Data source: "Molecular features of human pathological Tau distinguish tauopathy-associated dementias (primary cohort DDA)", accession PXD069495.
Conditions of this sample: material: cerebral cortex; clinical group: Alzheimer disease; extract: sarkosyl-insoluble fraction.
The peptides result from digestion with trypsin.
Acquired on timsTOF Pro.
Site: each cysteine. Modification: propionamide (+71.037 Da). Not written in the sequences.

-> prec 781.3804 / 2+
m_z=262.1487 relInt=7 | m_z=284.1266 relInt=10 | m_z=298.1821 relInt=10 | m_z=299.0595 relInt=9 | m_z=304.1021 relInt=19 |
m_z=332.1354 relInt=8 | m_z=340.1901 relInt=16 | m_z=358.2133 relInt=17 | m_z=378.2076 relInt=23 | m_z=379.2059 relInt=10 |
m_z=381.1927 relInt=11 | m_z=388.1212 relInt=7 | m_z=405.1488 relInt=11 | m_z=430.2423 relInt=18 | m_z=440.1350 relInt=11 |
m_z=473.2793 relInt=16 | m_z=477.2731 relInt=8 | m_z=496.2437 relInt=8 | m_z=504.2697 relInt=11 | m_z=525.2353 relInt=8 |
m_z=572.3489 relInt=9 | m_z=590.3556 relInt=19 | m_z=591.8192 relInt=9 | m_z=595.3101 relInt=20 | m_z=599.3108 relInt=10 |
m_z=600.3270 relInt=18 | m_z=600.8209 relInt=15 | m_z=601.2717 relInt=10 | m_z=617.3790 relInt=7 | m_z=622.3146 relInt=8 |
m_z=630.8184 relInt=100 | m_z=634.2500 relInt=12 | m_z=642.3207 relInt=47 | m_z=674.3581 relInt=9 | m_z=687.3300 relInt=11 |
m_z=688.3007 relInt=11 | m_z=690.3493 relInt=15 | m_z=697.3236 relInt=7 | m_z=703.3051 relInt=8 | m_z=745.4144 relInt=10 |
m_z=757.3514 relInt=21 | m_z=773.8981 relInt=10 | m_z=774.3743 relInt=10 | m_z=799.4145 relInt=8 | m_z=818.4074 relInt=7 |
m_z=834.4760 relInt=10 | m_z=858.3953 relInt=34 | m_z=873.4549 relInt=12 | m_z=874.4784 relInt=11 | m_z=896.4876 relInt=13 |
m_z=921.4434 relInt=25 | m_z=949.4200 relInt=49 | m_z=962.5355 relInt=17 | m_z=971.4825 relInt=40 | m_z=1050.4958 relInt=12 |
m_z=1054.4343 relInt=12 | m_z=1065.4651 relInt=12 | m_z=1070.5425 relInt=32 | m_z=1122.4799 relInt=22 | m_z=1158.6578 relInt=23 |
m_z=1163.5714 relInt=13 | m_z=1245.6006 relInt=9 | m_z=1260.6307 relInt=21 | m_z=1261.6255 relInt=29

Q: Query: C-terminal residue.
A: K, that is, lysine.

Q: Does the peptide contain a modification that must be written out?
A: No, none to report.

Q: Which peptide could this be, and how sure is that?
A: DSVPLEFECINPK (prob. 0.99)

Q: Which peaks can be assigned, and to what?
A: 284.1266 b3-H2O+ | 358.2133 y3+ | 622.3146 y10-NH3++ | 630.8184 y10++ | 757.3514 y6-NH3+ | 774.3743 y6+ | 921.4434 y7+ | 1050.4958 y8+ | 1163.5714 y9+ | 1260.6307 y10+ | 1261.6255 y10+ 13C
Probable co-eluting peptide: LYTLVLTDPDAPSR [z=2] - 262.1487 y2+ | 430.2423 y4+ | 590.3556 b5+ | 642.3207 y6+ | 858.3953 y8+ | 971.4825 y9+ | 1070.5425 y10+